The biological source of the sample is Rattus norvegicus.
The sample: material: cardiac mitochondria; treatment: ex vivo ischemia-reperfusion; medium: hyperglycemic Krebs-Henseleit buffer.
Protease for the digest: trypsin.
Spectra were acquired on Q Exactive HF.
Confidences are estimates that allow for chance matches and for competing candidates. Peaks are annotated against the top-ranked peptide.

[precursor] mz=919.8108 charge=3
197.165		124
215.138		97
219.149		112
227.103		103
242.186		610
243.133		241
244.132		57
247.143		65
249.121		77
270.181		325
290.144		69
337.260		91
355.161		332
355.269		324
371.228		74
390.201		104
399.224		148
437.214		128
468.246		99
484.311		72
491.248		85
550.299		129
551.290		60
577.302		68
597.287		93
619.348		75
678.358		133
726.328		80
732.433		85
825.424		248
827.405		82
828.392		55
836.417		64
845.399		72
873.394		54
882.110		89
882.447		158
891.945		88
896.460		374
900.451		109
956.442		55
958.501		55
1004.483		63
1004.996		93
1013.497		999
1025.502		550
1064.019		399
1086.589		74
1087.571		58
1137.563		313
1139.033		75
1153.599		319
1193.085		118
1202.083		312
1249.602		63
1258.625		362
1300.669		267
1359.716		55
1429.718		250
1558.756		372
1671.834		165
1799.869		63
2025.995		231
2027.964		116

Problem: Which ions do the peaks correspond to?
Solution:
290.144 y2 +DR
437.214 y3 +F
550.299 y4 +L
678.358 y5 +Q
825.424 y6 +F
896.460 y7 +A
1025.502 y8 +E
1153.599 y9 +K
577.302 y9^2+
1300.669 y10 +F
1429.718 y11 +E
1558.756 y12 +E
1671.834 y13 +I
836.417 y13^2+
1799.869 y14 +Q
900.451 y14^2+
2025.995 y16 +PE
1013.497 y16^2+
1064.019 y17^2+ +T
1137.563 y18^2+ +F
1202.083 y19^2+ +E
1258.625 y20^2+ +I
882.110 y21^3+ +K
242.186 b2 +IK
355.269 b3 +I
484.311 b4 +E
732.433 b6 +FT
1086.589 b9 +PEQ
827.405 y13-H2O^2+
891.945 y14-NH3^2+
956.442 y15-NH3^2+
1004.483 y16-H2O^2+
1004.996 y16-NH3^2+
1193.085 y19-H2O^2+
1249.602 y20-H2O^2+
337.260 b3-H2O
958.501 b16-NH3^2+
215.138 internal IE-CO
227.103 internal PE
243.133 internal IE
249.121 internal FT
355.161 internal PEQ
371.228 internal KIE
390.201 internal IEF
468.246 internal PEQI
491.248 internal IEFT
597.287 internal PEQIE
726.328 internal PEQIEE
882.447 y21^3+ isotope

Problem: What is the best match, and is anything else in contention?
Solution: IKIEFTPEQIEEFKEAFQLFDR
Estimated probability: 0.99
Other contenders: none in contention